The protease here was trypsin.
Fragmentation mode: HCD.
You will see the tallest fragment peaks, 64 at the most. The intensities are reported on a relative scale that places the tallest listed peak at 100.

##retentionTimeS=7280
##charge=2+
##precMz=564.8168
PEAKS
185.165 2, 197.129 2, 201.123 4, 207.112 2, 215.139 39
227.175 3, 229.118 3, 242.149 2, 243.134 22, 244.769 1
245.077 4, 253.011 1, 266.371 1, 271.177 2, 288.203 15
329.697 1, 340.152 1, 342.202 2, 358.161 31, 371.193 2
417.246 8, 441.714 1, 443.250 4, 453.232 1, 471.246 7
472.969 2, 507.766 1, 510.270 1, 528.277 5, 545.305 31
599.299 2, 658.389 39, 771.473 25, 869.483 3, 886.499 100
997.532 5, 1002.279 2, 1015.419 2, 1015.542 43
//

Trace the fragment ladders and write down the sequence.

The 2+ precursor ion, m/z 564.8168, has neutral mass 1127.619 Da.

y series read C-terminus first; origin at water plus a proton (19.018):
y2 288.203: +269.185 = a gap (could be L/I + R, in either order)
y3 417.246: +129.043 = E
y4 545.305: +128.059 = Q
y5 658.389: +113.084 = L/I
y6 771.473: +113.084 = L/I
y7 886.499: +115.026 = D
y8 1015.542: +129.043 = E
Last y ion to MH+: 113.08 = L/I

b series, read from the N-terminus, starting from a proton (1.007):
b2 243.134: +242.127 = a gap (could be E + L/I, or K + N, in either order)
b3 358.161: +115.027 = D
b4 471.246: +113.085 = L/I

What the steps support is LEDLLQE[gap 269.185]; they leave the rest open. Each L may be isoleucine.

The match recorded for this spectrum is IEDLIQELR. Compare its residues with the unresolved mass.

269.185 Da is LR, whose residues add up to 269.185.
The whole peptide comes to 1127.619 Da, against 1127.619 measured.

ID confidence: very strong
Marked peaks: {"internal DL-28": 201.123, "a_2": 215.139, "internal LI": 227.175, "internal DL": 229.118, "internal IQ": 242.149, "b_2": 243.134, "internal ED": 245.077, "y_2-17": 271.177, "y_2": 288.203, "y_5^2": 329.697, "b_3-18": 340.152, "internal DLI": 342.202, "b_3": 358.161, "internal IQE": 371.193, "y_3": 417.246, "a_4": 443.250, "b_4-18": 453.232, "b_4": 471.246, "y_4-17": 528.277, "y_4": 545.305, "y_5": 658.389, "y_6": 771.473, "y_7": 886.499, "y_8-18": 997.532, "y_8": 1015.542}